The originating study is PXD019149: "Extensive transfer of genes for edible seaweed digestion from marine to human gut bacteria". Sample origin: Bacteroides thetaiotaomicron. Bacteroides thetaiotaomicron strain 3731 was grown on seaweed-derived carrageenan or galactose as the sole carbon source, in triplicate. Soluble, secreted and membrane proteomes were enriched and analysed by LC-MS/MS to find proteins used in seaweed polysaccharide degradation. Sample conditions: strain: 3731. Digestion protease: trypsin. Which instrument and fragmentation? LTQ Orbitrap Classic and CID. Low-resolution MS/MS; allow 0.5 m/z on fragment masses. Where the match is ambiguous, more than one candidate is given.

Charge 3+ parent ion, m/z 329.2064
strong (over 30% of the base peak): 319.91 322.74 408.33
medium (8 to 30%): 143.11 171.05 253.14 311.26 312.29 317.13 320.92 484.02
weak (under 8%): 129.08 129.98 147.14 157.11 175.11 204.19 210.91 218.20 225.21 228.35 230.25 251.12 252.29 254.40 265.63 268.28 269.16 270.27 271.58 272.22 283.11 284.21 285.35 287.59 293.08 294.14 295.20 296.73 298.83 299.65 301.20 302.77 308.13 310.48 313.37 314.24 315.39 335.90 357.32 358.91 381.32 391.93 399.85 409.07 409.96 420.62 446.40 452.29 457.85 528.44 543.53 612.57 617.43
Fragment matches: 147.14 -> y1 +K; 204.19 -> y2 +G; 617.43 -> y6; 408.33 -> y8++ +VV; 171.05 -> b2 +AV; 143.11 -> a2; 253.14 -> y5++ or b3-NH3
Best match: AVVVIGKDGK (0.99)
Monoisotopic mass: 984.5968 Da
Precursor mass error: +0.6 ppm
Intensity explained: 31%
Bonds covered: 4 of 9
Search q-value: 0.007
From protein: Thiol peroxidase (tpx, A0A0P0FKD8)
Taxon: Bacteroides thetaiotaomicron
Observed mass: 984.597 Da
Residues the ladder does not order: A1-V2, I5-D8